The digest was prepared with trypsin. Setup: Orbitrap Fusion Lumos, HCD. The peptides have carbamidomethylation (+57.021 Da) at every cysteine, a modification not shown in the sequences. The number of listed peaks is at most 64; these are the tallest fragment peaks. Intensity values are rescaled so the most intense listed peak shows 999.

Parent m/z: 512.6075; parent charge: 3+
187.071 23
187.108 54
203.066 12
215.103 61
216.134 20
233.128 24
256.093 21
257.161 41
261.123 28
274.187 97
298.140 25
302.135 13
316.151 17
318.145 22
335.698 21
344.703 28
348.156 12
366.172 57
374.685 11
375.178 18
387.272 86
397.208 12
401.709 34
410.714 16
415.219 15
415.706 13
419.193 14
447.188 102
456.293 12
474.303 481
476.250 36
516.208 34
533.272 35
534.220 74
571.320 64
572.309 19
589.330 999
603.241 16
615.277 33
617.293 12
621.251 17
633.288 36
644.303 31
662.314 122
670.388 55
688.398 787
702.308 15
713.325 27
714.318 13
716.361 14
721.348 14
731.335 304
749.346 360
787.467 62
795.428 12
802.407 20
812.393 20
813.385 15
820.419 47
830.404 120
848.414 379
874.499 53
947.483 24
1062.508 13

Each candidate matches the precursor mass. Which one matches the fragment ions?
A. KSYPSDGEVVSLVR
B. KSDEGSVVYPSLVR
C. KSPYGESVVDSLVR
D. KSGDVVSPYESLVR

Choice C (KSPYGESVVDSLVR).

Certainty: almost certain, 99%
Interpreted peaks: 274.187 is y2 | 387.272 is y3 | 474.303 is y4 | 589.330 is y5 | 688.398 is y6 | 344.703 is y6^2+ | 787.467 is y7 | 874.499 is y8 | 216.134 is b2 | 476.250 is b4 | 533.272 is b5 | 662.314 is b6 | 749.346 is b7 | 375.178 is b7^2+ | 848.414 is b8 | 947.483 is b9 | 1062.508 is b10 | 257.161 is y2-NH3 | 456.293 is y4-H2O | 571.320 is y5-H2O | 572.309 is y5-NH3 | 670.388 is y6-H2O | 335.698 is y6-H2O^2+ | 644.303 is b6-H2O | 731.335 is b7-H2O | 366.172 is b7-H2O^2+ | 830.404 is b8-H2O | 415.706 is b8-H2O^2+ | 721.348 is a7 | 820.419 is a8 | 187.071 is GE internal | 187.108 is SV internal | 203.066 is DS internal | 215.103 is VD internal | 233.128 is PY-CO internal | 261.123 is PY internal | 298.140 is ESV-H2O internal | 302.135 is VDS internal | 316.151 is ESV internal | 318.145 is PYG internal | 348.156 is SPY internal | 415.219 is ESVV internal | 447.188 is PYGE internal | 534.220 is PYGES internal | 633.288 is PYGESV internal